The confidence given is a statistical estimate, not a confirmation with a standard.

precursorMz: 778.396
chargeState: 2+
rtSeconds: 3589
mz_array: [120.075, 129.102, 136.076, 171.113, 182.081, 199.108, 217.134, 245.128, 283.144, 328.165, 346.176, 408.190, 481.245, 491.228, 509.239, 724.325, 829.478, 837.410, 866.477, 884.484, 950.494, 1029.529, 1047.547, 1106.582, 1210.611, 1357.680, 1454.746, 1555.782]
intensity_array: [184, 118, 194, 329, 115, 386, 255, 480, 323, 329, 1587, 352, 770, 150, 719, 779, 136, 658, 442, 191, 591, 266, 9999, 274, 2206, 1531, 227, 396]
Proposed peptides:
  TPFYPLIGREAEY: secure, 99%
Modified residues: none
Molecular formula: C74H106N16O21
Cleavages seen: 7 of 12
Taxon: Homo sapiens
Residues whose order the peaks leave open: T1-P2, G8-E12
Marked peaks: {"182.081": "y1", "724.325": "y6", "837.410": "y7", "950.494": "y8", "1047.547": "y9", "1210.611": "y10", "1357.680": "y11", "199.108": "b2", "346.176": "b3", "509.239": "b4", "1029.529": "y9-H2O", "328.165": "b3-H2O", "491.228": "b4-H2O", "171.113": "a2", "481.245": "a4", "1555.782": "parent", "217.134": "internal PF-CO", "245.128": "internal PF", "408.190": "internal PFY", "136.076": "imm(Y)"}

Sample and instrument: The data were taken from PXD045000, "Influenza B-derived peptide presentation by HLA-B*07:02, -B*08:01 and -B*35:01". The sample was obtained from Homo sapiens. Sample conditions: strain: C1R.B*35:01; material: B-lymphoblastoid cells; genotype: transfected with HLA-B*35:01; treatment: uninfected; extract: HLA class I peptides immunopurified with W6/32 antibody; fraction: pool 9. The analysis was done without digesting the sample with a protease. These spectra were measured on Q Exactive.